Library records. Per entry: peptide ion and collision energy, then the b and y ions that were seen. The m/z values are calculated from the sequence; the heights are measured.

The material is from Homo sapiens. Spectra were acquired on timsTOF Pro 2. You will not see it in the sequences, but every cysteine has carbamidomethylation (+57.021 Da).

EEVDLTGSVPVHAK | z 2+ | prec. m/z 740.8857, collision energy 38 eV
355.21 / 999 (y3)
794.45 / 843 (y8)
930.44 / 697 (b9)
259.09 / 692 (b2)
650.40 / 564 (y6)
551.33 / 527 (y5)
831.37 / 509 (b8)
473.19 / 445 (b4)
1008.58 / 422 (y10)
895.50 / 412 (y9)
586.27 / 380 (b5)
1123.61 / 380 (y11)
687.32 / 339 (b6)
737.43 / 339 (y7)
744.34 / 325 (b7)
1263.62 / 211 (b12)

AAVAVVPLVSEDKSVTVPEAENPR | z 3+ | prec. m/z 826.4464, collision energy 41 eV
812.39 / 999 (y7)
412.26 / 659 (b5)
406.70 / 563 (y7++)
586.29 / 452 (y5)
1083.08 / 396 (y20++)
608.38 / 359 (b7)
511.32 / 340 (b6)
1198.61 / 337 (y11)
984.01 / 335 (y18++)
1118.59 / 332 (y21++)
242.15 / 319 (b3)
715.34 / 303 (y6)
820.53 / 298 (b9)
1012.51 / 298 (y9)
313.19 / 279 (b4)
1326.70 / 229 (y12)
1033.54 / 210 (y19++)
911.46 / 151 (y8)
1111.57 / 104 (y10)
878.94 / 80 (y16++)

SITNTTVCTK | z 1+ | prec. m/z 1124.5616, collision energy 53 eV
248.16 / 999 (y2)
517.26 / 796 (b5)
408.19 / 657 (y3)
717.38 / 594 (b7)
709.35 / 540 (y6)
978.46 / 540 (b9)
924.45 / 517 (y8)
507.26 / 454 (y4)
877.41 / 449 (b8)
618.31 / 444 (b6)
823.40 / 348 (y7)

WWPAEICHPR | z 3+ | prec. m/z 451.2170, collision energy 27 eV
272.17 / 999 (y2)
882.43 / 761 (y7)
490.24 / 694 (y8++)
569.26 / 620 (y4)
441.72 / 416 (y7++)
682.35 / 365 (y5)
811.39 / 339 (y6)
979.48 / 332 (y8)

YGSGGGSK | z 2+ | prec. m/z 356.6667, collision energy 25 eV
549.26 / 999 (y7)
492.24 / 945 (y6)
348.19 / 659 (y4)
221.09 / 429 (b2)
405.21 / 429 (y5)

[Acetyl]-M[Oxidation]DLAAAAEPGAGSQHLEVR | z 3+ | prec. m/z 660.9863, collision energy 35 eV
575.80 / 999 (y11++)
305.08 / 410 (b2)
1150.60 / 277 (y11)
560.24 / 273 (b5)
489.20 / 222 (b4)
711.36 / 193 (y14++)
418.16 / 189 (b3)
527.28 / 189 (y10++)
640.32 / 183 (y12++)
675.84 / 178 (y13++)
782.40 / 174 (y16++)
498.76 / 170 (y9++)
516.31 / 169 (y4)
403.23 / 168 (y3)
868.46 / 164 (y7)
702.31 / 154 (b7)
996.52 / 133 (y9)
653.37 / 125 (y5)
831.36 / 125 (b8)
631.28 / 114 (b6)
925.48 / 109 (y8)
1053.54 / 109 (y10)
1421.71 / 104 (y14)
1113.49 / 91 (b12)
746.88 / 80 (y15++)
1279.64 / 65 (y12)
781.43 / 62 (y6)

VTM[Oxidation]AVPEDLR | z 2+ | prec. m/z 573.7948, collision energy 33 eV
859.39 / 999 (b8)
615.32 / 761 (b6)
946.47 / 712 (y8)
799.43 / 640 (y7)
518.26 / 635 (b5)
629.33 / 574 (y5)
728.39 / 513 (y6)
419.20 / 502 (b4)